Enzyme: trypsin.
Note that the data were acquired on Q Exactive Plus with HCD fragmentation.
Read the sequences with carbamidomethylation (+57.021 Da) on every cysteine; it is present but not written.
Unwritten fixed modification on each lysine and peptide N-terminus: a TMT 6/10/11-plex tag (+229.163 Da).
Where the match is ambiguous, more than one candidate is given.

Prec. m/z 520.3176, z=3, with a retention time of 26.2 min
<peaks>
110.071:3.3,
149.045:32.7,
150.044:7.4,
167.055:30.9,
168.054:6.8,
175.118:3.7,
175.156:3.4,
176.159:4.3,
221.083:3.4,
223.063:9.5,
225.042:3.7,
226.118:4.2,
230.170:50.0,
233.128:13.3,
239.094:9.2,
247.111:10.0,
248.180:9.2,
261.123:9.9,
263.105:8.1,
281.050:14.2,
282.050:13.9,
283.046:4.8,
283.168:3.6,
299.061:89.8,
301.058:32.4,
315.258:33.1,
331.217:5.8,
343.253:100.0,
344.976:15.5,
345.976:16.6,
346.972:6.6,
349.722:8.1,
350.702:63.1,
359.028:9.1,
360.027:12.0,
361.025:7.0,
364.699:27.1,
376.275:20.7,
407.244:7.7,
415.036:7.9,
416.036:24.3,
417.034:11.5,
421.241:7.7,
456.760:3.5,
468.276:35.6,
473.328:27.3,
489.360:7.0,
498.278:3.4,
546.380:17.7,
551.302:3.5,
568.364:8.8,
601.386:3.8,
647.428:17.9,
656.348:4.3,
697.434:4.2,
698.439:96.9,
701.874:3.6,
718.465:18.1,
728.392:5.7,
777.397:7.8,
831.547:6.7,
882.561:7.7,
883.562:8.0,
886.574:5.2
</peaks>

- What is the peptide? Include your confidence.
  THPYIATGLK
How sure: 99%

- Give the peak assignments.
  y1 at 376.275 | y2 at 489.360 | y3 at 546.380 | y4 at 647.428 | y5 at 718.465 | y6 at 831.547 | b1 at 331.217 | b2 at 468.276 | b3^2 at 283.168 | b4 at 728.392 | b4^2 at 364.699 | b5^2 at 421.241 | b6^2 at 456.760 | b7-H2O^2 at 498.278 | immonium H at 110.071 | intact tag at 230.170

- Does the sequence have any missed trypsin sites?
  No, none.